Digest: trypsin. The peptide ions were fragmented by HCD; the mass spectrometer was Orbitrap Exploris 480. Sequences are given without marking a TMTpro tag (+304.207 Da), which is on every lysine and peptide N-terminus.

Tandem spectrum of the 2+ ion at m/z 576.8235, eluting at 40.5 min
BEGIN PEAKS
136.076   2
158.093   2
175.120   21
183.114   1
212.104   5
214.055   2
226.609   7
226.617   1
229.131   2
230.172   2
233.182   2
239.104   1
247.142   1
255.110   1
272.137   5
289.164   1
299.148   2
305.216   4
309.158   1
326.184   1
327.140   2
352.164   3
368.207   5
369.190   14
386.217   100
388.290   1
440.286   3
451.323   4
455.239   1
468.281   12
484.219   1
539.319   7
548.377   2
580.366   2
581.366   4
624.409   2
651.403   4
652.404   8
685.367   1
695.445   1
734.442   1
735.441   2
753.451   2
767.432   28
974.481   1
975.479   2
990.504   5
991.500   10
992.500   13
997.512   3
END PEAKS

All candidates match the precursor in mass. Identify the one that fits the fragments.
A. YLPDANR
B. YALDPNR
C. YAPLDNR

Candidate B: YALDPNR. Compare the matched b and y ions: 5 for A, 8 for B and 5 for C.

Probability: 0.99
Peak identities: imm. Y at 136.076, y1-NH3 at 158.093, y1 at 175.120, int PN at 212.104, y2-NH3 at 272.137, y2 at 289.164, whole tag at 305.216, y3-H2O at 368.207, y3-NH3 at 369.190, y3 at 386.217, a1 at 440.286, b1 at 468.281, y4-NH3 at 484.219, b2 at 539.319, a3 at 624.409, b3 at 652.404, y6 at 685.367, b4 at 767.432